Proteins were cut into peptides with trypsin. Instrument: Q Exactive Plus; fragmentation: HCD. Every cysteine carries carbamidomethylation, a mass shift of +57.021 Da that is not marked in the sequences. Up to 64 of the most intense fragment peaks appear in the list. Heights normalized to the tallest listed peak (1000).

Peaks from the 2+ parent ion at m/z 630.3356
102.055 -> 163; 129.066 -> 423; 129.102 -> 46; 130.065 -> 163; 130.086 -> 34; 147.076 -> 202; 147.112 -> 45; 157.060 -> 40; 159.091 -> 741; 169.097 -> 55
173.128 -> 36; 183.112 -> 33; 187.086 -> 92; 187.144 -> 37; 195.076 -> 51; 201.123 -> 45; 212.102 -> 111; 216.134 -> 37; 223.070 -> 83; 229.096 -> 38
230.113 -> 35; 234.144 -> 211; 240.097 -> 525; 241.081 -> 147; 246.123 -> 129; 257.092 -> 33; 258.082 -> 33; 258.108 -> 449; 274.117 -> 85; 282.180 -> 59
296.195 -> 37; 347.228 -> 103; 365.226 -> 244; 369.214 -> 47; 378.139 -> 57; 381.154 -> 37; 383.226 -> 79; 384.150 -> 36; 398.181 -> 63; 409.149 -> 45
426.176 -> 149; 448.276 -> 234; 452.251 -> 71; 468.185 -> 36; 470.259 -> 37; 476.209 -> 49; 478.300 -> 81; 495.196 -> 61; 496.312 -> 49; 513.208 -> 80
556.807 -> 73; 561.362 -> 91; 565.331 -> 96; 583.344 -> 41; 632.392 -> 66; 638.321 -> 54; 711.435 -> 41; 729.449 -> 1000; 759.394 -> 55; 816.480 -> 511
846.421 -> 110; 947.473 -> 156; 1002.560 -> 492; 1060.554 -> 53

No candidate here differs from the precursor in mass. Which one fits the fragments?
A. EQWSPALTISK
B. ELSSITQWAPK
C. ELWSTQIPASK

Answer A: EQWSPALTISK.

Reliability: high, 99%
Peaks accounted for:
- a1, 102.055
- y1-H2O, 129.102
- y1-NH3, 130.086
- y1, 147.112
- Imm-W, 159.091
- internal PA, 169.097
- internal IS-CO, 173.128
- internal IS-H2O, 183.112
- internal IS, 201.123
- y2-H2O, 216.134
- a2, 230.113
- y2, 234.144
- b2-H2O, 240.097
- b2-NH3, 241.081
- internal WS-CO, 246.123
- b2, 258.108
- internal WS, 274.117
- internal PAL, 282.180
- y3, 347.228
- y7²⁺, 365.226
- internal SPAL, 369.214
- internal PALT, 383.226
- b3-H2O, 426.176
- y4, 448.276
- internal PALTI, 496.312
- b4-H2O, 513.208
- y10-H2O²⁺, 556.807
- y5, 561.362
- internal PALTIS, 583.344
- y6, 632.392
- y7-H2O, 711.435
- y7, 729.449
- y8, 816.480
- y9, 1002.560